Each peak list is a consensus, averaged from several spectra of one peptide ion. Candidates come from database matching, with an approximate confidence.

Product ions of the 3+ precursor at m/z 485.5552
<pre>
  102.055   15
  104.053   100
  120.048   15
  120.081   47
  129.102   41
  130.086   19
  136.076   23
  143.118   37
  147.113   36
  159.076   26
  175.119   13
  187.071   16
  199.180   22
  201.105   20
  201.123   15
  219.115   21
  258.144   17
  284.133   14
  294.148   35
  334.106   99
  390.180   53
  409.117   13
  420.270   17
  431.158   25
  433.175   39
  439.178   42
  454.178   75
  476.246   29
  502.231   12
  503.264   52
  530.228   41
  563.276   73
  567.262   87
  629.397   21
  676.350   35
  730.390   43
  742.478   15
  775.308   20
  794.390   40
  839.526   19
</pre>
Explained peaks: 147.113 [y1+], 294.148 [y2+], 454.178 [y3+], 567.262 [y4+], 284.133 [y4++], 794.390 [y7+], 187.071 [b2+], 334.106 [b3+], 433.175 [b4+], 530.228 [b5+], 775.308 [b8+], 129.102 [y1-H2O+], 130.086 [y1-NH3+], 390.180 [y3-CH4SO+], 503.264 [y4-CH4SO+], 730.390 [y7-CH4SO+], 159.076 [a2+], 502.231 [a5+], 104.053 [imm(M)]
First choice: DAM[+15.9949]VPMGGLLC[+57.0215]M[+15.9949]K
Confidence: 0.98
Modified residues: oxidation on M3, carbamidomethylation on C11 and oxidation on M12 | Calculated monoisotopic mass: 1453.6438 Da | Bonds covered: 10 of 12 | From protein: Tryptophanase (tnaA, P0A853) | Species: Escherichia coli

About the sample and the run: The sample originates from Escherichia coli. The experiment used HCD for fragmentation.